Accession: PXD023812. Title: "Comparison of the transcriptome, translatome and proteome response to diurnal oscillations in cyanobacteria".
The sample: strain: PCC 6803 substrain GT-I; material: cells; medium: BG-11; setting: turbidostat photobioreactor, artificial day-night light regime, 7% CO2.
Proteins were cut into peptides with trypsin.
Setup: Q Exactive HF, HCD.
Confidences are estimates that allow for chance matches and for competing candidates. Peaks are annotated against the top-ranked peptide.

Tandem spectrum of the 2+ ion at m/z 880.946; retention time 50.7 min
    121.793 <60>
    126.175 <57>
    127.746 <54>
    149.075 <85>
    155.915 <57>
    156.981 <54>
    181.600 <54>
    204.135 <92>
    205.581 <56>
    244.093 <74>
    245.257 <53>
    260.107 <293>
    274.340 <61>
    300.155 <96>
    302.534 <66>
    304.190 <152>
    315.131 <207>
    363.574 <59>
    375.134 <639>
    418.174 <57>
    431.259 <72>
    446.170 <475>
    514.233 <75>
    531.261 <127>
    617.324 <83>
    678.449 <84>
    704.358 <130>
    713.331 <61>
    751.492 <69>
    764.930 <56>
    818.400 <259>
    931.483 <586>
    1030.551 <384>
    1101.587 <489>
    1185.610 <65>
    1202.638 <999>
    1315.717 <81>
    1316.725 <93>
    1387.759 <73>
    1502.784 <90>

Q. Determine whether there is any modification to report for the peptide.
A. No modification to report.

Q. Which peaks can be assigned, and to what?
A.
ion	m/z
y12+	1202.638
b3+	375.134
y9+	931.483
y11+	1101.587
b4+	446.170
y10+	1030.551
b2+	260.107
y8+	818.400
internal QDA	315.131
y7+	704.358
internal DAI	300.155
y13+ isotope	1316.725
y2+	204.135
y6+	617.324
y13+	1315.717
internal QD	244.093
y4+	431.259
y12-NH3+	1185.610
b7-H2O+	713.331
a4+	418.174

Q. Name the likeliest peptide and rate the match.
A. MQDAITAVINSADVQGK, probability 99%

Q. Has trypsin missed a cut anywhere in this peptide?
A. Missed sites: 0.